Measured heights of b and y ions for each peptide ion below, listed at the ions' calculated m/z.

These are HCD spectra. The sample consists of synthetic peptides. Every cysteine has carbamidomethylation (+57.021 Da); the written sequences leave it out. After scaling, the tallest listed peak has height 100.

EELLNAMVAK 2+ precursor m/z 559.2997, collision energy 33
> m/z: 147.11 Int.: 22 <y1>
> m/z: 218.15 Int.: 32 <y2>
> m/z: 259.09 Int.: 52 <b2>
> m/z: 317.22 Int.: 27 <y3>
> m/z: 372.18 Int.: 10 <b3>
> m/z: 373.72 Int.: 2 <y7++>
> m/z: 448.26 Int.: 20 <y4>
> m/z: 519.30 Int.: 31 <y5>
> m/z: 633.34 Int.: 100 <y6>
> m/z: 746.42 Int.: 62 <y7>
> m/z: 859.51 Int.: 35 <y8>
> m/z: 988.55 Int.: 3 <y9>

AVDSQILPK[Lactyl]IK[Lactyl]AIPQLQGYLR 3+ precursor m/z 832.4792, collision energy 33
> m/z: 171.11 Int.: 4 <b2>
> m/z: 175.12 Int.: 6 <y1>
> m/z: 286.14 Int.: 4 <b3>
> m/z: 288.20 Int.: 2 <y2>
> m/z: 373.17 Int.: 2 <b4>
> m/z: 451.27 Int.: 1 <y3>
> m/z: 487.77 Int.: 11 <y8++>
> m/z: 501.23 Int.: 6 <b5>
> m/z: 508.29 Int.: 5 <y4>
> m/z: 512.79 Int.: 1 <b9++>
> m/z: 544.32 Int.: 1 <y9++>
> m/z: 569.33 Int.: 1 <b10++>
> m/z: 614.31 Int.: 11 <b6>
> m/z: 636.35 Int.: 5 <y5>
> m/z: 727.40 Int.: 9 <b7>
> m/z: 749.43 Int.: 9 <y6>
> m/z: 824.45 Int.: 1 <b8>
> m/z: 877.49 Int.: 4 <y7>
> m/z: 885.02 Int.: 3 <y14++>
> m/z: 974.54 Int.: 100 <y8>
> m/z: 1024.57 Int.: 3 <b9>
> m/z: 1087.63 Int.: 10 <y9>
> m/z: 1137.65 Int.: 3 <b10>
> m/z: 1158.66 Int.: 12 <y10>
> m/z: 1337.77 Int.: 1 <b11>
> m/z: 1358.78 Int.: 8 <y11>
> m/z: 1408.80 Int.: 1 <b12>
> m/z: 1471.86 Int.: 4 <y12>
> m/z: 1521.89 Int.: 1 <b13>
> m/z: 1671.98 Int.: 1 <y13>
> m/z: 1769.03 Int.: 1 <y14>

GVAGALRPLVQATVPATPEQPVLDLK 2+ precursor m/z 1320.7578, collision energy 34
> m/z: 147.11 Int.: 20 <y1>
> m/z: 260.20 Int.: 36 <y2>
> m/z: 375.22 Int.: 14 <y3>
> m/z: 488.31 Int.: 23 <y4>
> m/z: 684.43 Int.: 81 <y6>
> m/z: 1038.58 Int.: 23 <y9>
> m/z: 1307.72 Int.: 22 <y12>
> m/z: 1333.80 Int.: 100 <b14>
> m/z: 1602.93 Int.: 51 <b17>
> m/z: 1829.03 Int.: 19 <b19>

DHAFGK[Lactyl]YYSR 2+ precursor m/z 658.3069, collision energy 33
> m/z: 175.12 Int.: 8 <y1>
> m/z: 253.09 Int.: 100 <b2>
> m/z: 262.15 Int.: 4 <y2>
> m/z: 324.13 Int.: 43 <b3>
> m/z: 425.21 Int.: 4 <y3>
> m/z: 471.20 Int.: 4 <b4>
> m/z: 528.22 Int.: 2 <b5>
> m/z: 571.25 Int.: 2 <b9++>
> m/z: 588.28 Int.: 8 <y4>
> m/z: 600.79 Int.: 8 <y9++>
> m/z: 728.34 Int.: 3 <b6>
> m/z: 788.39 Int.: 6 <y5>
> m/z: 845.42 Int.: 43 <y6>
> m/z: 891.40 Int.: 2 <b7>
> m/z: 992.48 Int.: 72 <y7>
> m/z: 1054.46 Int.: 1 <b8>
> m/z: 1063.52 Int.: 93 <y8>
> m/z: 1141.49 Int.: 1 <b9>

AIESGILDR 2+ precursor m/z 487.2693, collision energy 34
> m/z: 175.12 Int.: 35 <y1>
> m/z: 185.13 Int.: 29 <b2>
> m/z: 290.15 Int.: 7 <y2>
> m/z: 314.17 Int.: 2 <b3>
> m/z: 395.21 Int.: 5 <y7++>
> m/z: 401.20 Int.: 1 <b4>
> m/z: 403.23 Int.: 20 <y3>
> m/z: 458.22 Int.: 1 <b5>
> m/z: 516.31 Int.: 5 <y4>
> m/z: 571.31 Int.: 1 <b6>
> m/z: 573.34 Int.: 17 <y5>
> m/z: 660.37 Int.: 57 <y6>
> m/z: 789.41 Int.: 100 <y7>
> m/z: 902.49 Int.: 2 <y8>

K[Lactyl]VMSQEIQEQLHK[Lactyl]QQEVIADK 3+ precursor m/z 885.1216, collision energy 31
> m/z: 147.11 Int.: 22 <y1>
> m/z: 262.14 Int.: 24 <y2>
> m/z: 300.19 Int.: 100 <b2>
> m/z: 333.18 Int.: 50 <y3>
> m/z: 431.23 Int.: 33 <b3>
> m/z: 446.26 Int.: 30 <y4>
> m/z: 508.76 Int.: 1 <b8++>
> m/z: 518.26 Int.: 3 <b4>
> m/z: 545.33 Int.: 14 <y5>
> m/z: 573.28 Int.: 5 <b9++>
> m/z: 634.34 Int.: 6 <y10++>
> m/z: 637.31 Int.: 1 <b10++>
> m/z: 646.32 Int.: 3 <b5>
> m/z: 674.37 Int.: 8 <y6>
> m/z: 754.91 Int.: 4 <y12++>
> m/z: 762.38 Int.: 2 <b12++>
> m/z: 775.37 Int.: 7 <b6>
> m/z: 802.43 Int.: 11 <y7>
> m/z: 819.43 Int.: 9 <y13++>
> m/z: 883.46 Int.: 11 <y14++>
> m/z: 888.45 Int.: 3 <b7>
> m/z: 926.47 Int.: 4 <b14++>
> m/z: 930.49 Int.: 16 <y8>
> m/z: 940.00 Int.: 14 <y15++>
> m/z: 1004.52 Int.: 18 <y16++>
> m/z: 1016.51 Int.: 1 <b8>
> m/z: 1055.02 Int.: 3 <b16++>
> m/z: 1068.55 Int.: 5 <y17++>
> m/z: 1104.55 Int.: 5 <b17++>
> m/z: 1112.07 Int.: 30 <y18++>
> m/z: 1130.61 Int.: 15 <y9>
> m/z: 1145.55 Int.: 7 <b9>
> m/z: 1177.59 Int.: 67 <y19++>
> m/z: 1227.12 Int.: 9 <y20++>
> m/z: 1267.66 Int.: 17 <y10>
> m/z: 1380.75 Int.: 3 <y11>
> m/z: 1386.69 Int.: 1 <b11>
> m/z: 1508.81 Int.: 6 <y12>
> m/z: 1523.75 Int.: 1 <b12>
> m/z: 1637.85 Int.: 5 <y13>
> m/z: 1765.91 Int.: 2 <y14>
> m/z: 1878.99 Int.: 1 <y15>

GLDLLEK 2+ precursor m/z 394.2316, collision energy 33
> m/z: 147.11 Int.: 88 <y1>
> m/z: 171.11 Int.: 62 <b2>
> m/z: 276.16 Int.: 79 <y2>
> m/z: 286.14 Int.: 23 <b3>
> m/z: 389.24 Int.: 73 <y3>
> m/z: 399.22 Int.: 4 <b4>
> m/z: 502.32 Int.: 38 <y4>
> m/z: 617.35 Int.: 100 <y5>

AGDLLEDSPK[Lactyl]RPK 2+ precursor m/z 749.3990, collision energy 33
> m/z: 129.07 Int.: 4 <b2>
> m/z: 147.11 Int.: 11 <y1>
> m/z: 244.09 Int.: 75 <b3>
> m/z: 244.17 Int.: 54 <y2>
> m/z: 357.18 Int.: 43 <b4>
> m/z: 392.74 Int.: 2 <y6++>
> m/z: 400.27 Int.: 12 <y3>
> m/z: 450.25 Int.: 2 <y7++>
> m/z: 470.26 Int.: 13 <b5>
> m/z: 514.77 Int.: 5 <y8++>
> m/z: 571.31 Int.: 18 <y9++>
> m/z: 599.30 Int.: 5 <b6>
> m/z: 600.38 Int.: 3 <y4>
> m/z: 627.86 Int.: 17 <y10++>
> m/z: 697.44 Int.: 42 <y5>
> m/z: 713.88 Int.: 4 <y12++>
> m/z: 714.33 Int.: 4 <b7>
> m/z: 784.47 Int.: 77 <y6>
> m/z: 801.36 Int.: 2 <b8>
> m/z: 899.49 Int.: 61 <y7>
> m/z: 1028.54 Int.: 100 <y8>
> m/z: 1141.62 Int.: 57 <y9>
> m/z: 1254.63 Int.: 9 <b11>

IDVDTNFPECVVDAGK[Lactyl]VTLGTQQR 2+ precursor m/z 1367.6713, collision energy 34
> m/z: 175.12 Int.: 31 <y1>
> m/z: 229.12 Int.: 20 <b2>
> m/z: 532.28 Int.: 14 <y4>
> m/z: 589.31 Int.: 75 <y5>
> m/z: 658.30 Int.: 18 <b6>
> m/z: 702.39 Int.: 32 <y6>
> m/z: 803.44 Int.: 95 <y7>
> m/z: 805.37 Int.: 26 <b7>
> m/z: 902.51 Int.: 41 <y8>
> m/z: 1159.64 Int.: 72 <y10>
> m/z: 1230.68 Int.: 100 <y11>
> m/z: 1345.71 Int.: 83 <y12>
> m/z: 1444.78 Int.: 56 <y13>
> m/z: 1543.84 Int.: 19 <y14>

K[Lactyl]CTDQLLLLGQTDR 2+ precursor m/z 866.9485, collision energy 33
> m/z: 175.12 Int.: 100 <y1>
> m/z: 290.15 Int.: 6 <y2>
> m/z: 391.19 Int.: 16 <y3>
> m/z: 519.25 Int.: 10 <y4>
> m/z: 576.27 Int.: 99 <y5>
> m/z: 636.35 Int.: 15 <y11++>
> m/z: 689.36 Int.: 80 <y6>
> m/z: 802.44 Int.: 75 <y7>
> m/z: 915.53 Int.: 70 <y8>
> m/z: 1028.61 Int.: 26 <y9>
> m/z: 1156.67 Int.: 19 <y10>
> m/z: 1271.70 Int.: 12 <y11>
> m/z: 1372.74 Int.: 32 <y12>
> m/z: 1558.78 Int.: 24 <b13>

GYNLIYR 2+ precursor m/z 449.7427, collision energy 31
> m/z: 175.12 Int.: 38 <y1>
> m/z: 221.09 Int.: 29 <b2>
> m/z: 282.68 Int.: 1 <y4++>
> m/z: 335.14 Int.: 22 <b3>
> m/z: 338.18 Int.: 42 <y2>
> m/z: 339.70 Int.: 1 <y5++>
> m/z: 421.23 Int.: 3 <y6++>
> m/z: 448.22 Int.: 5 <b4>
> m/z: 451.27 Int.: 66 <y3>
> m/z: 561.30 Int.: 3 <b5>
> m/z: 564.35 Int.: 49 <y4>
> m/z: 678.39 Int.: 100 <y5>
> m/z: 724.37 Int.: 1 <b6>